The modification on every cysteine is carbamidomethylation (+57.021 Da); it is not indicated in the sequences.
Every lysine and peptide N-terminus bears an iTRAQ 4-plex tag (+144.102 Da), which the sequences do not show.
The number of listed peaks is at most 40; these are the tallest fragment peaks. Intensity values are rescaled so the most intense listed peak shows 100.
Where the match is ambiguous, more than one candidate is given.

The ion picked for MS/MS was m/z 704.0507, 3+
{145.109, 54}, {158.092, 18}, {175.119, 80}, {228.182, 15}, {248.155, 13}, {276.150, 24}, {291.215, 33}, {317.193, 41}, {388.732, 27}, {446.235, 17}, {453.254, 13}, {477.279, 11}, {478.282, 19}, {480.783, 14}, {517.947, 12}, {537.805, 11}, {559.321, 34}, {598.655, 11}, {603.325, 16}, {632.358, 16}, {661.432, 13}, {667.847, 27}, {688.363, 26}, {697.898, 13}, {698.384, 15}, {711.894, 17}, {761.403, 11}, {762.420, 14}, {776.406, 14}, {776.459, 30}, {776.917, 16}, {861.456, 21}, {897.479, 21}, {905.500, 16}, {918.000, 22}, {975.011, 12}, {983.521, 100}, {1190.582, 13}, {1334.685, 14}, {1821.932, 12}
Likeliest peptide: MLKDEMNKEIEAAR (very high, 99%)
Molecular formula: C81[13C]9H156N23[15N]3O27S2; Calculated monoisotopic mass: 2109.1288 Da; Mass error: +0.7 ppm; Backbone bonds with an ion: 12 of 13; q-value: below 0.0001; Protein match: Outer dense fiber protein 2 (Odf2, A3KGV1); Taxon: Mus musculus
Annotated peaks:
145.109,intact tag
158.092,y1-NH3
175.119,y1
248.155,a1
276.150,b1
317.193,y3
388.732,b4 2+
446.235,y4
453.254,b5 2+
480.783,y7 2+
537.805,y8 2+
559.321,y5
603.325,y9 2+
661.432,b3
667.847,y10 2+
688.363,y6
711.894,b8 2+
776.459,b4
861.456,y12 2+
897.479,b11 2+
905.500,b5
918.000,y13 2+
1334.685,y10

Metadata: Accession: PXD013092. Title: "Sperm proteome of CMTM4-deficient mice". The sample was sourced from Mus musculus. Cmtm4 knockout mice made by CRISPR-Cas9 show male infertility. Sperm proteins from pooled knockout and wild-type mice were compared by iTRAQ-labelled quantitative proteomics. Conditions of this sample: material: sperm; itraq mix: Cmtm4 knockout and wild type. Digested with trypsin. Mass spectrometer: Q Exactive.